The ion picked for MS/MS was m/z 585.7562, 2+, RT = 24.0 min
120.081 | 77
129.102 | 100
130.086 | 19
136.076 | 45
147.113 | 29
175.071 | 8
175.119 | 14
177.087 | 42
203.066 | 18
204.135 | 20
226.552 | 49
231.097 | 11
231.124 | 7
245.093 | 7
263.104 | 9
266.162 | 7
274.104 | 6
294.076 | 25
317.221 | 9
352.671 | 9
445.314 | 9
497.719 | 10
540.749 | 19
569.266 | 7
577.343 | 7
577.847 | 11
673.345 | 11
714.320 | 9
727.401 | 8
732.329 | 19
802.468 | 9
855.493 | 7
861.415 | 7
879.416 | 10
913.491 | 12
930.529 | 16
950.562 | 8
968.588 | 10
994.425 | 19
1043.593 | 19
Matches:
1) KHDSTYFDSA: 0.99
Elemental formula: C51H71N13O19 | Mass error: -0.9 ppm | Intensity explained: 33% | Bonds covered: 4 of 9 | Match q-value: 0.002 | Termini: one end was not made by the enzyme
Explained peaks: y2 177.087, b2 266.162, b5 569.266, b6 732.329, b8 994.425, b8^2+ 497.719, y3-18 274.104, b6-18 714.320, imm. F 120.081, imm. Y 136.076

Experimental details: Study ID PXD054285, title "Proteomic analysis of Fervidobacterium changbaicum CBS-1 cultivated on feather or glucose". The sample under study is from Fervidobacterium changbaicum. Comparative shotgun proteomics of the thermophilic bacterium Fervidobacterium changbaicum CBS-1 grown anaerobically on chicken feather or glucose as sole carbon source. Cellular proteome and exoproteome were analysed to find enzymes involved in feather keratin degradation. Sample details: strain: CBS-1; genome: CP026721. Protein cleavage by trypsin. MS/MS acquired on Orbitrap Exploris 480.